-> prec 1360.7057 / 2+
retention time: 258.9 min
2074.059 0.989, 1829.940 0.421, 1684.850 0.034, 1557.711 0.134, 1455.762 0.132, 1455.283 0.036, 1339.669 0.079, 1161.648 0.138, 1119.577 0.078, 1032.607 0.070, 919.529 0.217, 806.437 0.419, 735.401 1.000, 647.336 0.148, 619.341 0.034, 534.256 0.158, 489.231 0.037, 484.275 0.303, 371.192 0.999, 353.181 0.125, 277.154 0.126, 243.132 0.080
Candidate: IEQLYPFPEDDLVEILAPYTNLK
Match confidence: 0.90
Mods: none; Elemental formula: C128H194N26O39; Explained intensity: 91%; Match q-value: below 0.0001
Ion assignments: b2 = 243.132 | internal-LY = 277.154 | b3-H2O = 353.181 | b3 = 371.192 | b4 = 484.275 | internal-EQLY = 534.256 | a5 = 619.341 | b5 = 647.336 | y6 = 735.401 | y7 = 806.437 | y8 = 919.529 | y9 = 1032.607 | y10 = 1161.648 | y16 = 1829.940 | y18 = 2074.059

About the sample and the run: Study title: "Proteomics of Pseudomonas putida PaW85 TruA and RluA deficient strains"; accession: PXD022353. The origin of the sample is Pseudomonas putida KT2440. The digest was prepared with trypsin. The experiment used LTQ Orbitrap XL as its mass spectrometer.